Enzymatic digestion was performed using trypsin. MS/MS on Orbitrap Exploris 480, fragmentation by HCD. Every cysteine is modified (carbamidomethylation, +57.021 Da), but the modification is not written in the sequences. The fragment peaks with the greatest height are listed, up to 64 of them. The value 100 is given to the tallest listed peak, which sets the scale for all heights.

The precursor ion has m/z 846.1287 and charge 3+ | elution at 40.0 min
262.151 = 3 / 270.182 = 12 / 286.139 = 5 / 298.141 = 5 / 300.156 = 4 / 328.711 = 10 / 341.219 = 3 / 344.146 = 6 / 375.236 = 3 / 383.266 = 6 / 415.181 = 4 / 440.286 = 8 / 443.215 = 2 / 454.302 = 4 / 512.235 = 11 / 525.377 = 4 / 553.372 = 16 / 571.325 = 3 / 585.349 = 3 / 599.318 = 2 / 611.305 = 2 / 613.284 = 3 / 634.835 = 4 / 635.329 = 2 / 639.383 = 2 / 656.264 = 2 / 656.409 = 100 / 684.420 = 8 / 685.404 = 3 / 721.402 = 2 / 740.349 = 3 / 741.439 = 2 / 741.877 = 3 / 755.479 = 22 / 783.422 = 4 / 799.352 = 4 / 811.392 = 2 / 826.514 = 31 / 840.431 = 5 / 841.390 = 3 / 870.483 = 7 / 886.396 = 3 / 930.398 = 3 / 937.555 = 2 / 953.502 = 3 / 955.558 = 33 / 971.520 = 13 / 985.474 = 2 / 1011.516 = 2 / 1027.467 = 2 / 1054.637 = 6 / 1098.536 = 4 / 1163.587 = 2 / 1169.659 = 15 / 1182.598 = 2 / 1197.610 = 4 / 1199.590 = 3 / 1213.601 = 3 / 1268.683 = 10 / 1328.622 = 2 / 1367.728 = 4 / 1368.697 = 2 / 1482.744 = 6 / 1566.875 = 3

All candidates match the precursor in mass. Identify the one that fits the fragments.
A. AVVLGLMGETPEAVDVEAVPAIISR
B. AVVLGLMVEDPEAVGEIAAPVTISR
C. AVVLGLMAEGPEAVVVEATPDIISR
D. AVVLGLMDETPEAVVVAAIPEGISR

Chosen: A (AVVLGLMGETPEAVDVEAVPAIISR). Matched ions (b and y): 21 for A, 7 for B, 7 for C and 7 for D.

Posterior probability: 99%
Matched peaks: 262.151 = y2, 375.236 = y3, 656.409 = y6, 328.711 = y6 2+, 755.479 = y7, 826.514 = y8, 955.558 = y9, 1054.637 = y10, 1169.659 = y11, 783.422 = y15 2+, 270.182 = b3, 383.266 = b4, 440.286 = b5, 553.372 = b6, 684.420 = b7, 741.439 = b8, 870.483 = b9, 971.520 = b10, 1197.610 = b12, 1367.728 = b14, 1482.744 = b15, 639.383 = y6-NH3, 937.555 = y9-H2O, 953.502 = b10-H2O, 525.377 = a6, 1268.683 = precursor 2+, 286.139 = AVD internal, 298.141 = PEA internal, 300.156 = EAV internal, 344.146 = DVE internal, 415.181 = EAVD internal, 443.215 = VDVE internal, 512.235 = PEAVD internal, 611.305 = PEAVDV internal